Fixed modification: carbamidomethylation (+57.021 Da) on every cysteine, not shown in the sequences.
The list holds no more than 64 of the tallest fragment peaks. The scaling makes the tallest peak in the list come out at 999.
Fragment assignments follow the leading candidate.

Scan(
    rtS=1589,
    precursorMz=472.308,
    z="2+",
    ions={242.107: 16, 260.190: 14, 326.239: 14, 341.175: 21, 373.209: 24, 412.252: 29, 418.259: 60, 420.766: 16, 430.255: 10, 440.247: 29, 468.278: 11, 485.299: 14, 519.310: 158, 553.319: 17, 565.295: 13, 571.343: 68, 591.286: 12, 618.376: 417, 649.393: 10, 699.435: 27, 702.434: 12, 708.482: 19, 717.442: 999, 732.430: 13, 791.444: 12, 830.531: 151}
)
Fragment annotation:
mz,ion
260.19,y2 +LK
418.26,y4 +SA
519.31,y5 +T
618.38,y6 +V
717.44,y7 +V
830.53,y8 +I
326.24,b3 +LIV
699.44,y7-H2O
Top candidate: LIVVTSALK - confident
Molecular formula: C44H82N10O12
Intensity explained: 84%
Bonds covered: 6 of 8
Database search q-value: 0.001
Protein match: FAD/NAD(P)-binding domain-containing protein (PDIGIT_LOCUS13731, A0A9W4XWA4)
Observed mass: 942.601 Da
Stretches of unproven order: S6-A7, L8-K9

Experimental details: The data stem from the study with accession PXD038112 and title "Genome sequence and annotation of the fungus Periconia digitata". Material from Periconia digitata was analysed. The sample: strain: Y3 (CNCM I-4278); material: mycelium. Peptides were produced with trypsin as the protease. The data come from timsTOF Pro.